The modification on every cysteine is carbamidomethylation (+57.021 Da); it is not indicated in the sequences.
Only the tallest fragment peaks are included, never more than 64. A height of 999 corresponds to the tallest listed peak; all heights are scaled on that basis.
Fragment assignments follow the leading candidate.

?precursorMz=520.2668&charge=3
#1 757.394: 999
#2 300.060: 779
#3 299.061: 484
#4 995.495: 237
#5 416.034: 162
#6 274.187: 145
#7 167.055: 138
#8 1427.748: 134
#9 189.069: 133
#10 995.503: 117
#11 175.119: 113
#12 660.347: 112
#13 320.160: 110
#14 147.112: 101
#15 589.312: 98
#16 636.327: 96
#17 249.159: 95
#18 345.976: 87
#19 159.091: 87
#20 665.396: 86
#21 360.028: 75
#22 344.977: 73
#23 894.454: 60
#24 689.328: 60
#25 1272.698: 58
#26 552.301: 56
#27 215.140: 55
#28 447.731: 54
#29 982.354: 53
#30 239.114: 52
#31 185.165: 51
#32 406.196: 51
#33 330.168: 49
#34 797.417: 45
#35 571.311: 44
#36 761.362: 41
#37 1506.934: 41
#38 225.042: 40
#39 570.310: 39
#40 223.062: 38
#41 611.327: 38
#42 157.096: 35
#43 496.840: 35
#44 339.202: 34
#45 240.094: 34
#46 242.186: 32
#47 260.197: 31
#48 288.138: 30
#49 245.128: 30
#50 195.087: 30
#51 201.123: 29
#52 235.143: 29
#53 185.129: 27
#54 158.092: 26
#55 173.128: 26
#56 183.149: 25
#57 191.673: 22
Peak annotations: y6 at 757.394, y2 at 274.187, y12 at 1427.748, b2 at 189.069, y8 at 995.503, y1 at 175.119, y5 at 660.347, internal GVY at 320.160, y4 at 589.312, y10++ at 636.327, imm. W at 159.091, y7 at 894.454, y7++ at 447.731, b3 at 288.138, y1-NH3 at 158.092
ID: MGVYITHPAWEVR [99%]
PTMs: none | Formula: C72H107N19O18S | Theoretical neutral mass: 1557.7762 Da | Error: +1.5 ppm | Explained intensity: 40% | Bond coverage: 10 of 12 | Species: Homo sapiens

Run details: Derived from Homo sapiens. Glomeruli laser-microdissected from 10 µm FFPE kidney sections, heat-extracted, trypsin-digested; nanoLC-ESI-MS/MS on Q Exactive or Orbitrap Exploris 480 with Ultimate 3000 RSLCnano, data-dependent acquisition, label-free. Sample details: material: kidney allograft glomeruli (laser-microdissected, FFPE). Digestion enzyme: trypsin.